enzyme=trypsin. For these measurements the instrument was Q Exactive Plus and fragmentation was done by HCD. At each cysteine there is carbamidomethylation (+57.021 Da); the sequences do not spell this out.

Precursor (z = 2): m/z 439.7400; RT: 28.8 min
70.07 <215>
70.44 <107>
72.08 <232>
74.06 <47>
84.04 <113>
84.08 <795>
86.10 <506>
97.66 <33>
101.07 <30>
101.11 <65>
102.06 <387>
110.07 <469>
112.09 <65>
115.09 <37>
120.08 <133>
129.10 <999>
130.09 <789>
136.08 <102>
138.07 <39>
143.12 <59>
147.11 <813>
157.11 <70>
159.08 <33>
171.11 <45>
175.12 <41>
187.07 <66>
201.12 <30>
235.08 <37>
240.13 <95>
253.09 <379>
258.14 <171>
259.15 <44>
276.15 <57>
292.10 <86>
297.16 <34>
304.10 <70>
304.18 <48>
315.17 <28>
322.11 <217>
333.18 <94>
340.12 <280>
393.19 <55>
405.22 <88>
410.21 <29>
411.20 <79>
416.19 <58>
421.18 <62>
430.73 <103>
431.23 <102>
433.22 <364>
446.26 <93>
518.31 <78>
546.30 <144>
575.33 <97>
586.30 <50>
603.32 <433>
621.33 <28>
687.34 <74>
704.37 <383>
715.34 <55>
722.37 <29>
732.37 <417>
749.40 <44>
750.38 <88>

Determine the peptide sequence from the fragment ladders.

Precursor m/z = 439.7400, charge = 2+, neutral mass = 877.465 Da.

y series read C-terminus first; origin at water plus a proton (19.018):
y1 147.11: +128.09 = K
y2 276.15: +129.04 = E
y3 333.18: +57.03 = G
y4 446.26: +113.08 = L/I
y6 722.37: +276.11 = maybe E + F; order not shown
Going from the last y ion to the whole peptide (MH+): 156.10 = R

Reading the b ions from the N-terminus, with a proton (1.007) as the start:
b2 304.18: +303.17 = maybe F + R; order not shown
b3 433.22: +129.04 = maybe E
b4 546.30: +113.08 = L/I
b5 603.32: +57.02 = G
b6 732.37: +129.05 = E
Remaining mass between the last b ion and MH+ - H2O: 128.09 = K

Joining the ladders at b 304.18 and y 722.37: 147.07 = F

From these steps alone: RF<129.04>LGEK. I and L are not distinguished.

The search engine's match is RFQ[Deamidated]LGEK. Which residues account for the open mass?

129.04 Da is Q[Deamidated], whose residues add up to 129.043.
The peptide's calculated mass is 877.466 Da.

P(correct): 99%
Peaks accounted for: 147.11 -> y1+; 276.15 -> y2+; 333.18 -> y3+; 446.26 -> y4+; 722.37 -> y6+; 304.18 -> b2+; 433.22 -> b3+; 546.30 -> b4+; 603.32 -> b5+; 732.37 -> b6+; 129.10 -> y1-H2O+; 130.09 -> y1-NH3+; 258.14 -> y2-H2O+; 315.17 -> y3-H2O+; 416.19 -> b3-NH3+; 586.30 -> b5-NH3+; 715.34 -> b6-NH3+; 405.22 -> a3+; 518.31 -> a4+; 575.33 -> a5+; 704.37 -> a6+; 430.73 -> prec-H2O++; 431.23 -> prec-NH3++; 143.12 -> internal-LG-CO; 159.08 -> internal-GE-CO; 171.11 -> internal-LG; 187.07 -> internal-GE; 84.04 -> immonium E-H2O; 84.08 -> immonium K-NH3; 86.10 -> immonium L/I; 101.11 -> immonium K; 102.06 -> immonium E; 112.09 -> immonium R-NH3; 120.08 -> immonium F